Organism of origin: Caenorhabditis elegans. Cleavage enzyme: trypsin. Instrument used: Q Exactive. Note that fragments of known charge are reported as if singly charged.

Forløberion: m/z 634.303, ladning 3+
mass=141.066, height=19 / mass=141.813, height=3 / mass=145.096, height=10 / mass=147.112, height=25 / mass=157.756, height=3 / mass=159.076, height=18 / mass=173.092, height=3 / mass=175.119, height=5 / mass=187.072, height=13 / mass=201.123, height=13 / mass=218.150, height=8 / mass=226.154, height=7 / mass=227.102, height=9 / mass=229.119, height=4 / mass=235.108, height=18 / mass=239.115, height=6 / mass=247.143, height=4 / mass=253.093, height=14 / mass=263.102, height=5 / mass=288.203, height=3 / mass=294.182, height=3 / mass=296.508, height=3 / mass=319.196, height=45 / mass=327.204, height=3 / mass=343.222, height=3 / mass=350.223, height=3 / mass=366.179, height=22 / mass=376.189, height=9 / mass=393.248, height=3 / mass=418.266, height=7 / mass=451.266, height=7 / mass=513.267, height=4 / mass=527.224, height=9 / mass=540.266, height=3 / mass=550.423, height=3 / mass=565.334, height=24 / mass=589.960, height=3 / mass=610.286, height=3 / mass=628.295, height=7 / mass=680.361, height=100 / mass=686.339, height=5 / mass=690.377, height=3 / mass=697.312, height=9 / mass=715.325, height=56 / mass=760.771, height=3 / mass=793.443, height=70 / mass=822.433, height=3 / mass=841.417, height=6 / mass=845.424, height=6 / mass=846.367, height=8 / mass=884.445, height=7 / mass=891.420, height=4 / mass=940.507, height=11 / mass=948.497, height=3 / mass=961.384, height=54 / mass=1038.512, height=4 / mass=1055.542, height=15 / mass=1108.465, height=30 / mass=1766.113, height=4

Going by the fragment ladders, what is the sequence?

The precursor at m/z 634.303, charge 3+, has a neutral mass of 1899.887 Da.

y ions, from the C-terminus, starting at water plus a proton (19.018):
y1 147.112: +128.094 = K
y2 218.150: +71.038 = A
y3 319.196: +101.046 = T
y4 418.266: +99.070 = V
y5 565.334: +147.068 = F
y6 680.361: +115.027 = D
y7 793.443: +113.082 = L/I
y8 940.507: +147.064 = F
y9 1055.542: +115.035 = D
From the final y ion to the whole peptide (MH+): 845.35 = a gap that this step does not resolve

Starting from a proton (1.007), the b series reads from the N-terminus:
b2 226.154: +225.147 = perhaps K + P (order unknown)
b3 327.204: +101.050 = T
b 513.267: +186.063 = perhaps W, or A + D, or E + G (order unknown)
b 628.295: +115.028 = D
b 715.325: +87.030 = S
b 846.367: +131.042 = M
b 961.384: +115.017 = D
b 1108.465: +147.081 = F

Reading, N- to C-terminus: {225.147}T{186.063}DSMDFLDFVTAK (unresolved stretches are given as masses). Any L could be I.

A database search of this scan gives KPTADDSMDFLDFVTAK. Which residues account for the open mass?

KP weighs 225.148, for the gap of 225.147.
AD weighs 186.064, for the gap of 186.063.
The peptide's calculated mass is 1899.892 Da.

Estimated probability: 99%
Matched peaks: 147.112 -> y(1) | 218.150 -> y(2) | 319.196 -> y(3) | 418.266 -> y(4) | 565.334 -> y(5) | 680.361 -> y(6) | 793.443 -> y(7) | 940.507 -> y(8) | 1055.542 -> y(9) | 226.154 -> b(2) | 327.204 -> b(3) | 513.267 -> b(5) | 628.295 -> b(6) | 715.325 -> b(7) | 846.367 -> b(8) | 961.384 -> b(9) | 1108.465 -> b(10) | 201.123 -> y(2)-NH3 | 1038.512 -> y(9)-NH3 | 610.286 -> b(6)-H2O | 697.312 -> b(7)-H2O | 145.096 -> internal-TA-CO | 159.076 -> internal-AD-CO | 173.092 -> internal-TA | 187.072 -> internal-AD | 229.119 -> internal-LD | 235.108 -> internal-DF-CO | 247.143 -> internal-FV | 263.102 -> internal-DF | 376.189 -> internal-DFL